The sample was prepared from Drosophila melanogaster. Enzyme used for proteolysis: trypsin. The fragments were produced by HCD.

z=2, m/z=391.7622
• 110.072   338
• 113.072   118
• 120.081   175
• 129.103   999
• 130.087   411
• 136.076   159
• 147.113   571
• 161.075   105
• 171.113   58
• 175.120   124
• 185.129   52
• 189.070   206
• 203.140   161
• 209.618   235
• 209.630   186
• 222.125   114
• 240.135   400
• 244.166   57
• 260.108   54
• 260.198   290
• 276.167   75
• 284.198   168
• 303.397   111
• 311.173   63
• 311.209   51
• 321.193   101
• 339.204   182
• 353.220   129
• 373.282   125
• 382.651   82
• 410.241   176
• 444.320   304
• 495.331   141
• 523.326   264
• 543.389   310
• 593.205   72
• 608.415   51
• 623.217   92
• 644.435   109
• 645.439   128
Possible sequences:
* (pyro)-QKVALIK | confident
Calculated mass: 781.5062 Da
Bond coverage: 5 of 6
Protein match: GM03767p (mRpL12, Q9VSR5)
Location: 125-131
Protein's organism: Drosophila melanogaster
Observed mass: 781.510 Da
Ion assignments: 129.103 y1-H2O, 130.087 y1-NH3, 147.113 y1, 171.113 int(VA), 185.129 int(AL), 222.125 b2-H2O, 240.135 b2, 260.198 y2, 284.198 int(VAL), 311.209 a3, 321.193 b3-H2O, 339.204 b3, 373.282 y3, 410.241 b4, 444.320 y4, 495.331 a5, 523.326 b5, 543.389 y5